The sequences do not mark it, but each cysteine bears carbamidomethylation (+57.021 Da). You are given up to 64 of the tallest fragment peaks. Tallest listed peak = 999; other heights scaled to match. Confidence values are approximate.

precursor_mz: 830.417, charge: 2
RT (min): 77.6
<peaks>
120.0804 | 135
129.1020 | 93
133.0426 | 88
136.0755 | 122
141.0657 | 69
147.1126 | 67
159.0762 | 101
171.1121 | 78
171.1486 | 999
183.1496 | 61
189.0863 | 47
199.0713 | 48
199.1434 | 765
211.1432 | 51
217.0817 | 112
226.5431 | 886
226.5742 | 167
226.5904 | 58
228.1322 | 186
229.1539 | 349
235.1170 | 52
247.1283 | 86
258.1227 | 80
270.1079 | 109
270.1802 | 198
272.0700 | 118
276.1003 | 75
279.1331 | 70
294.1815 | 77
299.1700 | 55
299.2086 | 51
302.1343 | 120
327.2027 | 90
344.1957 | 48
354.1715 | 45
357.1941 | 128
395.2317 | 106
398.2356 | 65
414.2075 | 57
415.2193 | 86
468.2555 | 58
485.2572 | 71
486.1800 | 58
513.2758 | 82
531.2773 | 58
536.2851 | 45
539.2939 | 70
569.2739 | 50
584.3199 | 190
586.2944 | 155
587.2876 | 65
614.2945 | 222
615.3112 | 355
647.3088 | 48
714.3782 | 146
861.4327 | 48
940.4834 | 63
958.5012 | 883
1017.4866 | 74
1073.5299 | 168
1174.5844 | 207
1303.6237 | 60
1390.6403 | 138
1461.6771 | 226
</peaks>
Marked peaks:
  147.1126 y1
  294.1815 y2
  395.2317 y3
  615.3112 y5
  714.3782 y6
  958.5012 y8
  1073.5299 y9
  1174.5844 y10
  1303.6237 y11
  1390.6403 y12
  1461.6771 y13
  199.1434 b2
  270.1802 b3
  129.1020 y1-H2O
  940.4834 y8-H2O
  171.1486 a2
  141.0657 int AS-H2O
  159.0762 int AS
  171.1121 int VA
  189.0863 int SE-CO
  199.0713 int SE-H2O
  217.0817 int SE
  344.1957 int PFV
  120.0804 Imm-F
  136.0755 Imm-Y
Proposed sequence: VVASETDPFVGYTFK - high
PTMs: none
Elemental formula: C78H114N16O24
Matched intensity: 55%
Bond coverage: 11 of 14
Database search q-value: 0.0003
Peptide ends: one end was not made by the enzyme

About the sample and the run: Origin (species): Fervidobacterium changbaicum. Comparative shotgun proteomics of the thermophilic bacterium Fervidobacterium changbaicum CBS-1 grown anaerobically on chicken feather or glucose as sole carbon source. Cellular proteome and exoproteome were analysed to find enzymes involved in feather keratin degradation. Sample conditions: strain: CBS-1; genome: CP026721. For digestion, trypsin was used. The instrument used was Orbitrap Exploris 480.